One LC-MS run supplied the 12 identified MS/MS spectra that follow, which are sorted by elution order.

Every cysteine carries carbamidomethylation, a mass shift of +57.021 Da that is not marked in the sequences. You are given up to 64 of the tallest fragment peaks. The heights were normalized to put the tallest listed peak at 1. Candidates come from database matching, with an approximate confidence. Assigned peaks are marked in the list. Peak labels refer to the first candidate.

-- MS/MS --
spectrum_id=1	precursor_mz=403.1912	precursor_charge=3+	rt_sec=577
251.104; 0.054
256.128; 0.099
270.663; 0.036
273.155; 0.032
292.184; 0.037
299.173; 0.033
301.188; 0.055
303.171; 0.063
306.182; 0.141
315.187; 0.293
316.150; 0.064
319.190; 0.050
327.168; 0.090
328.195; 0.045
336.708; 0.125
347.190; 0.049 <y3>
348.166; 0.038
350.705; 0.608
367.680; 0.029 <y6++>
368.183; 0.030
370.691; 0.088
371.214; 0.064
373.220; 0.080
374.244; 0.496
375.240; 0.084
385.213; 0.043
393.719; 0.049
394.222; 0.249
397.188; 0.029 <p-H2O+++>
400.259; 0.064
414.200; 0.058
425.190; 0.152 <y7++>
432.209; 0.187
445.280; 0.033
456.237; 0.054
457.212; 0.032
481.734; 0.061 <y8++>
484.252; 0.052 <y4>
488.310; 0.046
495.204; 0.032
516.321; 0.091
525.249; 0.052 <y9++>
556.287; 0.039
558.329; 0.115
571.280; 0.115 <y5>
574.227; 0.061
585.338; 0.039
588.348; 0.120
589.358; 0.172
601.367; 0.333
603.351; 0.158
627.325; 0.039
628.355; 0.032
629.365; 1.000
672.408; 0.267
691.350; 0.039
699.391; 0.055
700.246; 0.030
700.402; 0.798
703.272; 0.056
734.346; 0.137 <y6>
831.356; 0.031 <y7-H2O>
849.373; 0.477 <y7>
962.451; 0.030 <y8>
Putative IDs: {"SASIDYSHAEK": "high"}
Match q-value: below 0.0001
Taxon: Myxococcus xanthus

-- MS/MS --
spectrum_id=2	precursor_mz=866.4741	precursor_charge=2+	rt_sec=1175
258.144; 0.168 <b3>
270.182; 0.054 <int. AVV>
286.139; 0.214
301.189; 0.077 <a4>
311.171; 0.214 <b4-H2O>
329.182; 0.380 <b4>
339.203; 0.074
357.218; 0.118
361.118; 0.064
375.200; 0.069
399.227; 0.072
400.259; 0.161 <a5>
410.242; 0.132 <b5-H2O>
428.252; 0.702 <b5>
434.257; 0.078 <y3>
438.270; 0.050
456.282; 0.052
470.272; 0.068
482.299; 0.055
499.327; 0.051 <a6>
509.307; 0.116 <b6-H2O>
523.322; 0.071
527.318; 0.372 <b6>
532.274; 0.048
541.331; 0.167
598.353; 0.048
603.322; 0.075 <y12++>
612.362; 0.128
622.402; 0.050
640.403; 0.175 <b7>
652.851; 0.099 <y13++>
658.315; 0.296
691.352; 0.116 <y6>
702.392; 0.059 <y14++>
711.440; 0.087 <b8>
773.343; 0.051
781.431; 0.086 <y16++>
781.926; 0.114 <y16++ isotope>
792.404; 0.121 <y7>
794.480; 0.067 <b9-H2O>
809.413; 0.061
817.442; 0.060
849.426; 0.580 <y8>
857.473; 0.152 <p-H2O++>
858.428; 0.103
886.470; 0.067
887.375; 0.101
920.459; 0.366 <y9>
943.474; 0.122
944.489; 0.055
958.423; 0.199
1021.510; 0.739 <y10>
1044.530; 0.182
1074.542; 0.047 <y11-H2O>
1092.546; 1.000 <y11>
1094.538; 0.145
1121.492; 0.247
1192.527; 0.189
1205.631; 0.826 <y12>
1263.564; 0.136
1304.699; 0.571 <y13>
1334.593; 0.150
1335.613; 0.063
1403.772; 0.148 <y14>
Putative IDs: {"VASAVVIATAGTGAEMKR": "very high"}
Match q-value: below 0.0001
Apparently also in the isolation window: DAVIAAAYANDPADAER (2+, m/z 866.92): 286.139 -> b3, 375.200 -> y3, 399.227 -> b4, 658.315 -> y6, 773.343 -> y7, 958.423 -> y9, 1121.492 -> y10, 1192.527 -> y11, 1263.564 -> y12, 1334.593 -> y13

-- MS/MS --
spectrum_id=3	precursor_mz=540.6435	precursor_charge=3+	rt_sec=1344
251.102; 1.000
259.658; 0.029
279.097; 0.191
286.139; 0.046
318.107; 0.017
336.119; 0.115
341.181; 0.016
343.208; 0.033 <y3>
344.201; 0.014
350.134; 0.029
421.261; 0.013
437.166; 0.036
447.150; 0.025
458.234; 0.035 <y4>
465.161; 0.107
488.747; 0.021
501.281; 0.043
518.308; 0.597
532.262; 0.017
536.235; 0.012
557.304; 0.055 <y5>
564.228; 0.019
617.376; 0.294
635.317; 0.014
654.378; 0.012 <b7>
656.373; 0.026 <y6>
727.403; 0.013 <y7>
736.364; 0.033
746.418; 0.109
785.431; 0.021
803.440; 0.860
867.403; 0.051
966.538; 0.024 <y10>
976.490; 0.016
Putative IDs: {"LVTPTAAPAAAVVDAPR": "high"}
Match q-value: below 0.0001
Taxon: Myxococcus xanthus
Apparently also in the isolation window: DYGEVPFVR (2+, m/z 541.27): 279.097 -> b2, 336.119 -> b3, 465.161 -> b4, 518.308 -> y4, 564.228 -> b5, 617.376 -> y5, 746.418 -> y6, 803.440 -> y7

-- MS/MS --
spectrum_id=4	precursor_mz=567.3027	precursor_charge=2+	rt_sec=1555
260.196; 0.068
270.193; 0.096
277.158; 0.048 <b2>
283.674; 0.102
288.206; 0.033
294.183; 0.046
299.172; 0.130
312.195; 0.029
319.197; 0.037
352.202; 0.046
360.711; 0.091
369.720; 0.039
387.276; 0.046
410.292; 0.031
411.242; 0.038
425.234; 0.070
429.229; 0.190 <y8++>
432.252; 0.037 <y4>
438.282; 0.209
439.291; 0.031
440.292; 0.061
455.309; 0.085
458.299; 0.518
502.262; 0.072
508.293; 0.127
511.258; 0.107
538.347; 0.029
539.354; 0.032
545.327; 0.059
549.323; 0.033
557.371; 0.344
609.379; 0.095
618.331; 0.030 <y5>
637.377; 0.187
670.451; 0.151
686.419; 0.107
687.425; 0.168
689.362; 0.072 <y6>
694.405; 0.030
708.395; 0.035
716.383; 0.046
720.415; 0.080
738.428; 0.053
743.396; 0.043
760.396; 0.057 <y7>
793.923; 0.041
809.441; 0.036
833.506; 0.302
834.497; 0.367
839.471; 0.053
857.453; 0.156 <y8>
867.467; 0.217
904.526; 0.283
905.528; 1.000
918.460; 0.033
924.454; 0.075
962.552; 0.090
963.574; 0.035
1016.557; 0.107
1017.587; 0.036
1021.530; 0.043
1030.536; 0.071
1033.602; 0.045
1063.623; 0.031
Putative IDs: {"LYPAAWLGDK": "high"}
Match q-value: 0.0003
Apparently also in the isolation window: RLPAQATEYIVPTLK (3+, m/z 567.33): 260.196 -> y2, 270.193 -> b2, 438.282 -> b4, 458.299 -> y4, 637.377 -> b6, 670.451 -> y6, 738.428 -> b7, 867.467 -> b8, 962.552 -> y8, 1030.536 -> b9

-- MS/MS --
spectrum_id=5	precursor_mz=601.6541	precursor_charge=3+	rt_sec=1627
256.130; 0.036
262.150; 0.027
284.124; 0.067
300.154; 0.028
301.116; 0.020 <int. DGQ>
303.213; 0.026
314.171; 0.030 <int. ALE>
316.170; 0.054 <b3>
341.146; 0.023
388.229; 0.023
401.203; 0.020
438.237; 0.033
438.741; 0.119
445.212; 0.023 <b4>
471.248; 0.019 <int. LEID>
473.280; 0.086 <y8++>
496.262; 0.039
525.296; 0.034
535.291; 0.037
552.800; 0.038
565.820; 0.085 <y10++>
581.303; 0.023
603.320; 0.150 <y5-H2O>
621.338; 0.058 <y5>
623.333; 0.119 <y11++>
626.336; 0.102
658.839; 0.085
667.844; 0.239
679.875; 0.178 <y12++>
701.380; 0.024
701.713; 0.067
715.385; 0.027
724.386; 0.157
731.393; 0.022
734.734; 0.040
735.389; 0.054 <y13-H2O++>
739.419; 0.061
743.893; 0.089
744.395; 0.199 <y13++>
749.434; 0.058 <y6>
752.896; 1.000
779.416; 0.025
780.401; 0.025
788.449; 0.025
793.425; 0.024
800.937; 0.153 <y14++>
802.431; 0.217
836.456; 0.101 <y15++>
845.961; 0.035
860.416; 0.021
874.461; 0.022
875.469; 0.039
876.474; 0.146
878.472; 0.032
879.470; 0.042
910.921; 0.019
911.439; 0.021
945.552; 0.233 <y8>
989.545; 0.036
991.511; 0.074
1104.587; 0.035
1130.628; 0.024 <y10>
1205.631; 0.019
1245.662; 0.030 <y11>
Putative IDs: {"MALEIDGQPVKGEFLR": "very high"}
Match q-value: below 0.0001
Taxon: Myxococcus xanthus

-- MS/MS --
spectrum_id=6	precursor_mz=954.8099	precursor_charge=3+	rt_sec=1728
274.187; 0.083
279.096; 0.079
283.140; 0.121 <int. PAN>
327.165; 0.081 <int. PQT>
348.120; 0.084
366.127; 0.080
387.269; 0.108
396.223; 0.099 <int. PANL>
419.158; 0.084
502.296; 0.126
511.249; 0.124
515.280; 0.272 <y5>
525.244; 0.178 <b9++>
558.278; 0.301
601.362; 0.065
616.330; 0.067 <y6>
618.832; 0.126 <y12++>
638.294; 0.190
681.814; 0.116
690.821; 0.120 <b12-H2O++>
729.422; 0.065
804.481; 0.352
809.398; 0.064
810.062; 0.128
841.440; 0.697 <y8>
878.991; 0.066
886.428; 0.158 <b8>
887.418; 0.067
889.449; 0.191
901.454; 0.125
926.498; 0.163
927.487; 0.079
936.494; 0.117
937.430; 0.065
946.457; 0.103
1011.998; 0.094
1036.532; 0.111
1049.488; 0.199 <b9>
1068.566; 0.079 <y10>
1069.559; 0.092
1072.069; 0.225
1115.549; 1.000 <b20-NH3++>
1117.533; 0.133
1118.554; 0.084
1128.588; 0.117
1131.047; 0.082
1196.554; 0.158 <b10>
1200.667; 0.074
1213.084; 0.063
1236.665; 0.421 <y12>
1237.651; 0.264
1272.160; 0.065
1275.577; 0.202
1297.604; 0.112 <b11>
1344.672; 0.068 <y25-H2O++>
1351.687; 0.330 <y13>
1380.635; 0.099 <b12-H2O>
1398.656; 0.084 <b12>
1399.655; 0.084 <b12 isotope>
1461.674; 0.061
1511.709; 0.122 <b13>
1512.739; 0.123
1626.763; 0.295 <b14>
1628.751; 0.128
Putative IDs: {"RAVEMNANYFTTIDPANLPQTPAEAK": "high"}
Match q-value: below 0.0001
Taxon: Myxococcus xanthus
Apparently also in the isolation window: VLLHNNLPGLESQGGKVDAEALTGQCPECQVDLVR (4+, m/z 954.98): 274.187 -> y2, 387.269 -> y3, 502.296 -> y4, 729.422 -> y6, 1200.667 -> b11, 1275.577 -> y10

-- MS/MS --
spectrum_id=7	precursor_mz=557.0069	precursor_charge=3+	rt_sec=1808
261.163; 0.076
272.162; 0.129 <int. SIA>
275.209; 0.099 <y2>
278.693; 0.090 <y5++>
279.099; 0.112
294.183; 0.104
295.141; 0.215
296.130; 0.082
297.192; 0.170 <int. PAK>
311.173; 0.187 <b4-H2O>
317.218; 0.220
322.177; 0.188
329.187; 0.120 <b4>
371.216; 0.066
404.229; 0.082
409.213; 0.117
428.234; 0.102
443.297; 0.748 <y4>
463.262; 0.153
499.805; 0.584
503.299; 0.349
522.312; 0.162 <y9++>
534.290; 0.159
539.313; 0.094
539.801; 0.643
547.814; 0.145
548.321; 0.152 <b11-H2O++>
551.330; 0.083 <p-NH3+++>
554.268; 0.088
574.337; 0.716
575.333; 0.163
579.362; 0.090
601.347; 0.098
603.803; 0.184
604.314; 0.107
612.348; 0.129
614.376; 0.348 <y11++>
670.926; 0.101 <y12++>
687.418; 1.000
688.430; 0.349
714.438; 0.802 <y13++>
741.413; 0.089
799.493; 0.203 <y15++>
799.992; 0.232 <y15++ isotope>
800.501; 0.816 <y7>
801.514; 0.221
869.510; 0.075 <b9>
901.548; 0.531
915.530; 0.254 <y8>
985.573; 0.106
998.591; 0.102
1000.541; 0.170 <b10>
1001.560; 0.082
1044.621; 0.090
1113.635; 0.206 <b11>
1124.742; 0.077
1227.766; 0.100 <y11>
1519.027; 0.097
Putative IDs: {"AGISIALKDMIIPAKK": "very high"}
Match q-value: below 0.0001
Taxon: Myxococcus xanthus
Apparently also in the isolation window: NPTLLAWVAK (2+, m/z 556.83): 317.218 -> y3, 503.299 -> y4, 574.337 -> y5, 687.418 -> y6, 901.548 -> y8

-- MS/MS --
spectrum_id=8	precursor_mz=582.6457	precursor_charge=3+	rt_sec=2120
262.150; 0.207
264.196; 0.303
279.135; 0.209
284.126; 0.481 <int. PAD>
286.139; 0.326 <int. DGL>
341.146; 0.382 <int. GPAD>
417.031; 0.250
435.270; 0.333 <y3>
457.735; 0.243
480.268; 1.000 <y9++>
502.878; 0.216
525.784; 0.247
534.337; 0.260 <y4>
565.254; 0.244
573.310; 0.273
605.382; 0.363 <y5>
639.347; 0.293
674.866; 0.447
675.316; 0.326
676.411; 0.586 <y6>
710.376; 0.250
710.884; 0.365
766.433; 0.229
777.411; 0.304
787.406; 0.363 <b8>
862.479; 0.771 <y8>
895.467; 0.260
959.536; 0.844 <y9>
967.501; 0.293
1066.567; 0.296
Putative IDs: {"YGPADGLIPGEAAVFLR": "high"}
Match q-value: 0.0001
Taxon: Myxococcus xanthus

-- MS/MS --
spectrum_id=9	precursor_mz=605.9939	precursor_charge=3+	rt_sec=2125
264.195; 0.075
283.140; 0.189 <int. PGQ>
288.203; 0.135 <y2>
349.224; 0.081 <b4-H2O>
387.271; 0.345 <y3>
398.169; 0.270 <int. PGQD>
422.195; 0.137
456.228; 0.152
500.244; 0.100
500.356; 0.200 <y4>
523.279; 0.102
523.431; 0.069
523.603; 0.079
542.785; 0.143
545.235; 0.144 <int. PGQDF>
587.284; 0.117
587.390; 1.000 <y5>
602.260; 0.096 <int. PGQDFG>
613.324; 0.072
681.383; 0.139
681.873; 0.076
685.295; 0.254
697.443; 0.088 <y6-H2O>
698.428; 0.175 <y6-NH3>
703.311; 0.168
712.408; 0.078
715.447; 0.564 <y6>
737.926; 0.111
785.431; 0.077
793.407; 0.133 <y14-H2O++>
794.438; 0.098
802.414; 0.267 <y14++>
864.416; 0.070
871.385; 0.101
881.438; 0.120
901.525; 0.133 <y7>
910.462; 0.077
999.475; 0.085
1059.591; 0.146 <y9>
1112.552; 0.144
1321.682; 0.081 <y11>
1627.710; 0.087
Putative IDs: {"LVPGQDFGTWQSLVLR": "very high"}
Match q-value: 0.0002

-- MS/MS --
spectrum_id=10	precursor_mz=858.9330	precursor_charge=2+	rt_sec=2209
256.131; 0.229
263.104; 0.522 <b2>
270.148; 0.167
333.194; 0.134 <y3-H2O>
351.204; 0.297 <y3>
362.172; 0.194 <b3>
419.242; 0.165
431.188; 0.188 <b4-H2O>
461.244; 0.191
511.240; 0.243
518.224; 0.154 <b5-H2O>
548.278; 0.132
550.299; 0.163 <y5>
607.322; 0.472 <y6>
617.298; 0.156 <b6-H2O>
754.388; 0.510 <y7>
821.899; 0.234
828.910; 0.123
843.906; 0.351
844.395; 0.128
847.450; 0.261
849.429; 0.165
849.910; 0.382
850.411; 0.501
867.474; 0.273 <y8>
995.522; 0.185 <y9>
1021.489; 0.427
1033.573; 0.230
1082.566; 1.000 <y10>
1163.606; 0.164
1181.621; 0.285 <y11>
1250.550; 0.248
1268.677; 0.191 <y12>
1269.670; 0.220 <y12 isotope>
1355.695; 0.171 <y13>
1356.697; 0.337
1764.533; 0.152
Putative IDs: {"FDVSSVSQLFGAQFGK": "very high"}
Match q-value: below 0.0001
Taxon: Myxococcus xanthus

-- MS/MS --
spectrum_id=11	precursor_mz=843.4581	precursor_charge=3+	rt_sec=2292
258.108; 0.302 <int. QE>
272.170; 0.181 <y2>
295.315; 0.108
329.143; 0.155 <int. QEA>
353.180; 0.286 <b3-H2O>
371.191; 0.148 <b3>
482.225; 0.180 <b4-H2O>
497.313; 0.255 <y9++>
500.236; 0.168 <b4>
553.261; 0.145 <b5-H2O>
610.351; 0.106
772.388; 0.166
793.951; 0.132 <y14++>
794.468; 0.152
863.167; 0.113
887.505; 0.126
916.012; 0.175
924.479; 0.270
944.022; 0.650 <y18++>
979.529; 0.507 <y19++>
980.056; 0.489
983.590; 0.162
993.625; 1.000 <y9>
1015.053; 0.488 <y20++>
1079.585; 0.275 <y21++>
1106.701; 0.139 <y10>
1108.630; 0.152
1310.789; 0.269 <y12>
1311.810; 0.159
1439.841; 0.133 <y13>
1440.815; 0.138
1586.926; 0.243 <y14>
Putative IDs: {"EIQEAAGGSVFEGFLPLAAQLKPR": "high"}
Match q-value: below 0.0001

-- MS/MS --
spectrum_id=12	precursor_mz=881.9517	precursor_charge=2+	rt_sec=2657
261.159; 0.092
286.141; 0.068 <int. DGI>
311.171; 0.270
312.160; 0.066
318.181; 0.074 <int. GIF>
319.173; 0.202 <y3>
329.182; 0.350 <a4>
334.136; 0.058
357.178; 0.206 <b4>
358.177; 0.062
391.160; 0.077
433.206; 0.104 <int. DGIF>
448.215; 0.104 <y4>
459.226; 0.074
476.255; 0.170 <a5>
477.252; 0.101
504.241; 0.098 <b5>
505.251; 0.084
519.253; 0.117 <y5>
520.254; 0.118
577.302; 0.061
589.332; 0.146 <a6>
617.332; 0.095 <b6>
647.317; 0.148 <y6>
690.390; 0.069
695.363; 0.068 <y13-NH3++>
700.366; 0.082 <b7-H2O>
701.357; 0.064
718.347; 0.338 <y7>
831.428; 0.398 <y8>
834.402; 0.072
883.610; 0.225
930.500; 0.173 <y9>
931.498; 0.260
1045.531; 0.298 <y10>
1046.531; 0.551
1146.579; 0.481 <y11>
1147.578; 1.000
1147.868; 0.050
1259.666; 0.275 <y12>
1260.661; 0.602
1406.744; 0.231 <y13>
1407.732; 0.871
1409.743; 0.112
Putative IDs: {"ADGIFLTDVLAQAEGSR": "very high"}
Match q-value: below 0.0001

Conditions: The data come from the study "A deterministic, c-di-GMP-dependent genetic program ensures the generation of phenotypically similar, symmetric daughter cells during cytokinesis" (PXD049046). The sample was taken from Myxococcus xanthus. Sample conditions: material: cells; treatment: biotin 100 µM and cephalexin 35 µg/ml; time: 4 h; medium: 1% CTT liquid medium; extract: streptavidin enrichment of biotinylated proteins, on-bead tryptic digest. The digestion used trypsin. Instrument = Orbitrap Exploris 480; fragmentation = HCD.